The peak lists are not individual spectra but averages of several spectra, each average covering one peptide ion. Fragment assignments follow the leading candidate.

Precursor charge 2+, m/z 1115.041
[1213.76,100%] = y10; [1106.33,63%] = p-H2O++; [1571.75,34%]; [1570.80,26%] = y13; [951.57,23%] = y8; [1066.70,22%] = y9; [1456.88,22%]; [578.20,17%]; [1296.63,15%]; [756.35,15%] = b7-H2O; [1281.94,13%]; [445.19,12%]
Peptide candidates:
1. QTTDNVDELFDTQLMLFAK - 60%

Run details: The biological material was derived from Escherichia coli. Fragment ions were generated by HCD. Fragment tolerance: 0.5 m/z.